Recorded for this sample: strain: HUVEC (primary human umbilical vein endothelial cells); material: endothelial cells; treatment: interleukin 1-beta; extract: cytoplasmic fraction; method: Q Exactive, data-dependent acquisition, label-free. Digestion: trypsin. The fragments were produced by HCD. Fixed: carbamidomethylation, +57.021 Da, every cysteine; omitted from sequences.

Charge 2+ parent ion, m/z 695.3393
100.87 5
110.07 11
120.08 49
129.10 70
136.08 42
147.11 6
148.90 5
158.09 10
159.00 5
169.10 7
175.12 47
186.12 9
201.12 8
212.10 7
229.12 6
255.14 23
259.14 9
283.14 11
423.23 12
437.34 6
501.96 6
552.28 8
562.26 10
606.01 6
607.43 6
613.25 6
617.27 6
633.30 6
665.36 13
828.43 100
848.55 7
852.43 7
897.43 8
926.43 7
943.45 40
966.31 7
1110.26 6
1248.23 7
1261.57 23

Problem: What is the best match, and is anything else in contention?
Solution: KGNFN(deam)YIEFTR, 0.90

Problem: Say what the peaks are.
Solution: immonium F = 120.08, immonium Y = 136.08, y1-NH3 = 158.09, b2-NH3 = 169.10, y1 = 175.12, b2 = 186.12, y2-NH3 = 259.14, b3-NH3 = 283.14, y3 = 423.23, y4 = 552.28, b5 = 562.26, y5 = 665.36, y6 = 828.43, y7-NH3 = 926.43, y7 = 943.45, y10 = 1261.57

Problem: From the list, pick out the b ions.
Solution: b2 and b5.